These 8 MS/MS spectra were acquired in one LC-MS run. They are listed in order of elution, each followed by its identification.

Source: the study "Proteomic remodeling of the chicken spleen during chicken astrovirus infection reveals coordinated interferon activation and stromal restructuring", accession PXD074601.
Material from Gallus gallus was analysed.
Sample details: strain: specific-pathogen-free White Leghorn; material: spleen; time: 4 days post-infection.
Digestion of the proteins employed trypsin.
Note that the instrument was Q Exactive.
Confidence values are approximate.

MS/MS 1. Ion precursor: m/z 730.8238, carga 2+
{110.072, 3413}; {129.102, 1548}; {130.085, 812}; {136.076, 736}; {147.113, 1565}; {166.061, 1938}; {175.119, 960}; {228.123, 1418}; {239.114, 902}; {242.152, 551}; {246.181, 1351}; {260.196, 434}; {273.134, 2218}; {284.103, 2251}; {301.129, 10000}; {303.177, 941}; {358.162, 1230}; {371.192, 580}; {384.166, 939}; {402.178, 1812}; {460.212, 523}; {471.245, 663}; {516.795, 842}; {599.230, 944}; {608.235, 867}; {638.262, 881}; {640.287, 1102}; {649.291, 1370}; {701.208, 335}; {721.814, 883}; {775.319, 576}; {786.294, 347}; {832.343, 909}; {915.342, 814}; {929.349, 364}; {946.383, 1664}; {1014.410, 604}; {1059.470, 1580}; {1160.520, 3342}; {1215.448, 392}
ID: YHTINGHNC(+45.99)EVK
Conf.: 0.99
Assignments:
110.072  immonium H
129.102  y1-H2O
130.085  y1-NH3
136.076  immonium Y
147.113  y1
239.114  internal-HT
246.181  y2
273.134  a2
301.129  b2
384.166  b3-H2O
402.178  b3
460.212  b8-H2O^2+
599.230  b10-H2O^2+
608.235  b10^2+
638.262  y5
640.287  y11-H2O^2+
649.291  y11^2+
721.814  prec-H2O^2+
775.319  y6
832.343  y7
929.349  y8-NH3
946.383  y8
1059.470  y9
1160.520  y10

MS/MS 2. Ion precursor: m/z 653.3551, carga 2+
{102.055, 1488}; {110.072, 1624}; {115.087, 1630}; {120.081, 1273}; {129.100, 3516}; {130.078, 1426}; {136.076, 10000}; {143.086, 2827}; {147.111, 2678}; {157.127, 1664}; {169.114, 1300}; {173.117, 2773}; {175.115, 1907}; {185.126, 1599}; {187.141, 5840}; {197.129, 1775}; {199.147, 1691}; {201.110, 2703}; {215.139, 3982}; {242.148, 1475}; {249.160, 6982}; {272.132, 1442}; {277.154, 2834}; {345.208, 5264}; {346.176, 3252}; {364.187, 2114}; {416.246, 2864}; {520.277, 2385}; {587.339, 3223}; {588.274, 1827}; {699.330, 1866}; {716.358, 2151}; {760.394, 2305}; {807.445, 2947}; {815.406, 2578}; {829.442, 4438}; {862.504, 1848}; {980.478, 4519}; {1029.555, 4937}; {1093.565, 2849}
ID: LYSILQGDAPTK
Conf.: 0.99
Assignments:
136.076  immonium Y
147.111  y1
242.148  internal-LQ
249.160  a2
277.154  b2
345.208  y3
346.176  b3-H2O
364.187  b3
416.246  y4
699.330  y7-NH3
716.358  y7
829.442  y8
1029.555  y10

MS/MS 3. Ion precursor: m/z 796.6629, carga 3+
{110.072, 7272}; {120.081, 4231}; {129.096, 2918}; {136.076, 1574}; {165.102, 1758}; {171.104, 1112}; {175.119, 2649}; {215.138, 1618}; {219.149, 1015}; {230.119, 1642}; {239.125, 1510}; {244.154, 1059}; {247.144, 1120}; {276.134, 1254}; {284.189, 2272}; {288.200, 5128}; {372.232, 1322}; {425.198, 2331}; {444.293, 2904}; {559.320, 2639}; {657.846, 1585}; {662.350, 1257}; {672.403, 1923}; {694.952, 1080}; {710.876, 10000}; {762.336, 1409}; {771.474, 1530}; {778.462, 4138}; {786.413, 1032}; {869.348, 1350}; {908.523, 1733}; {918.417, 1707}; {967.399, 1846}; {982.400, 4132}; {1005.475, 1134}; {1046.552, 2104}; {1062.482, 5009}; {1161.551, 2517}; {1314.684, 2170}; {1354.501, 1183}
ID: TWHPEHFVC(+45.99)THC(+45.99)QEEIGSR
Conf.: 0.90
Assignments:
110.072  immonium H
120.081  immonium F
175.119  y1
425.198  b3
869.348  y14^2+
967.399  y8
982.400  y16^2+
1354.501  y11

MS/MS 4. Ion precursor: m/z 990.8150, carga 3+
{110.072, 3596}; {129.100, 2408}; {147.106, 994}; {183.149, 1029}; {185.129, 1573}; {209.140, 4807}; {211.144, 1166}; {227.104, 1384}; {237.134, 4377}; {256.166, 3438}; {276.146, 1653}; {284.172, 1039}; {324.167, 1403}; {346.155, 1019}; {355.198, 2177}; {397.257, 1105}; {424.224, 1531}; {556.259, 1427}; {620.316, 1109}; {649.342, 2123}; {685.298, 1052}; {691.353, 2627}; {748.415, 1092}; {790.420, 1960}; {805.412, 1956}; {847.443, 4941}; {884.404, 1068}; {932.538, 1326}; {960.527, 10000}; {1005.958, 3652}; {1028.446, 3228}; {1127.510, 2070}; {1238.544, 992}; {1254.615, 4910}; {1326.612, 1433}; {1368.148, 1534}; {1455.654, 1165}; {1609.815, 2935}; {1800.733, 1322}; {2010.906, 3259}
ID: HVSPAGAAVGIPLSEEEAQVC(+45.99)MVHDLHK
Conf.: 0.99
Assignments:
110.072  immonium H
183.149  internal-IP-CO
209.140  a2
211.144  internal-IP
237.134  b2
284.172  y2
324.167  b3
355.198  internal-VSPA
397.257  y3
424.224  b10^2+
556.259  internal-PLSEE
620.316  b7
649.342  y5
691.353  b8
748.415  y6
790.420  b9
847.443  b10
932.538  a11
960.527  b11
1005.958  y17^2+
1028.446  y8
1127.510  y9
1238.544  y10-NH3
1326.612  y11
1455.654  y12
2010.906  y17

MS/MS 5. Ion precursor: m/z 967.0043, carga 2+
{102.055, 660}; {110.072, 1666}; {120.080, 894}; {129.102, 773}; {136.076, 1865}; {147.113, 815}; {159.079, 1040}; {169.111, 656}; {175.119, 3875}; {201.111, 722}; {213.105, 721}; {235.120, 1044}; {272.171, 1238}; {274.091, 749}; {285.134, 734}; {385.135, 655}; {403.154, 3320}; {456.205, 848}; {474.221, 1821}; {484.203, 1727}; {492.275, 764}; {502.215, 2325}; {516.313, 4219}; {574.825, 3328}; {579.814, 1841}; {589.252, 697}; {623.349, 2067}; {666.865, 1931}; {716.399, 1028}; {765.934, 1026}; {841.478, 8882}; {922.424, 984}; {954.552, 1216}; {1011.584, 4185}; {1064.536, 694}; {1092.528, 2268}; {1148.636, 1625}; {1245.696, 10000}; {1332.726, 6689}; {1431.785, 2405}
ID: GTEDVVSPHGIPLDLLDR
Conf.: 0.99
Assignments:
102.055  immonium E
110.072  immonium H
159.079  b2
175.119  y1
235.120  internal-PH
385.135  b4-H2O
474.221  a5
484.203  b5-H2O
502.215  b5
516.313  y4
574.825  y10^2+
623.349  y11^2+
666.865  y12^2+
716.399  y13^2+
765.934  y14^2+
841.478  y7
922.424  b9
954.552  y8
1011.584  y9
1064.536  a11
1092.528  b11
1148.636  y10
1245.696  y11
1332.726  y12
1431.785  y13

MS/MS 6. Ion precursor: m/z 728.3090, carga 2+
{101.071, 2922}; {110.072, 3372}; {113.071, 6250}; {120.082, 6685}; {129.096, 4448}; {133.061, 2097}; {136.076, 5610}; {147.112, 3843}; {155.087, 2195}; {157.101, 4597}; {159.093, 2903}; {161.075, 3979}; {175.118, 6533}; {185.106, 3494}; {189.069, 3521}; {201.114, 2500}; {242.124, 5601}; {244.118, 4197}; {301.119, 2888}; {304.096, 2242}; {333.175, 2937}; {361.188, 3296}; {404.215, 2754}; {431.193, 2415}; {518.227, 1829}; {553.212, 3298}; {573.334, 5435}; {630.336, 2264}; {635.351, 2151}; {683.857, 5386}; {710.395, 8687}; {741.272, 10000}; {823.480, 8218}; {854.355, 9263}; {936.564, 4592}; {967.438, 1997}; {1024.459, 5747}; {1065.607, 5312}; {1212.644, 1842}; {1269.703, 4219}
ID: GMDQGLLGMC(+45.99)AGEK
Conf.: 0.99
Assignments:
101.071  immonium Q
147.112  y1
161.075  a2
189.069  b2
304.096  b3
333.175  y3
404.215  y4
553.212  y5
741.272  y7
854.355  y8
967.438  y9
1024.459  y10
Probable co-eluting peptide: SPGFEIIHGLLDR [z=2] - y1 175.118, b5 518.227, y5 573.334, y6 710.395, y7 823.480, y8 936.564, y9 1065.607

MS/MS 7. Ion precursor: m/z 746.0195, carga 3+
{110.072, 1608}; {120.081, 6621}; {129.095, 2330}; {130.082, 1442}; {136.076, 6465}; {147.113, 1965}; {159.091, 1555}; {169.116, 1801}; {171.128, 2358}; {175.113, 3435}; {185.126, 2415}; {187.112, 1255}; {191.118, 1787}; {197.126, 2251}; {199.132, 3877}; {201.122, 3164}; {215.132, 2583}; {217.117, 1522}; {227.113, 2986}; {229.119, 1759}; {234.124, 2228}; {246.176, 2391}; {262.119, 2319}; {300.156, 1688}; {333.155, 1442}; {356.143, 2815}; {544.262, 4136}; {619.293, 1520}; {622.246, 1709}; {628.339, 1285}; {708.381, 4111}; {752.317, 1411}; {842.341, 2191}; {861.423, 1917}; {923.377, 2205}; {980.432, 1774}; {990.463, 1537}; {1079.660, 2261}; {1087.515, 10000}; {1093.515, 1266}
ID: NFASSDVSDILPEEIEEDVK
Conf.: 0.90
Assignments:
120.081  immonium F
147.113  y1
234.124  a2
262.119  b2
333.155  b3
356.143  internal-PEE
544.262  y9^2+
619.293  y5
622.246  b6
861.423  y7
923.377  b9
990.463  y8
1087.515  y9

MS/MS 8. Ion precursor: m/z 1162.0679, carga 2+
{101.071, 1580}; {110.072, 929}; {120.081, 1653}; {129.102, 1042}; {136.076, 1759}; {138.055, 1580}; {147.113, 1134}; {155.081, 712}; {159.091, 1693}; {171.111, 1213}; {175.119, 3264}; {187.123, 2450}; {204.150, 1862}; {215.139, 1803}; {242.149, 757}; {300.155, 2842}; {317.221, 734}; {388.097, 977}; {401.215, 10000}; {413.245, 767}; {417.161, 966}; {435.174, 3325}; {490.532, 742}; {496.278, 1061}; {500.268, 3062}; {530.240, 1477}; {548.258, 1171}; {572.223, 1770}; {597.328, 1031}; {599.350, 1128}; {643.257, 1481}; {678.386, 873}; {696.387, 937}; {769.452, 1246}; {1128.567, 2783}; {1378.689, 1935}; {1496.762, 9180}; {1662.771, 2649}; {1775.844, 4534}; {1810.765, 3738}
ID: TIC(+45.99)AILENYQTEEGIVVPER
Conf.: 0.90
Assignments:
101.071  immonium Q
136.076  immonium Y
175.119  y1
215.139  b2
300.155  internal-EGI
401.215  y3
417.161  b4-H2O
435.174  b4
530.240  b5-H2O
548.258  b5
599.350  y5
769.452  y7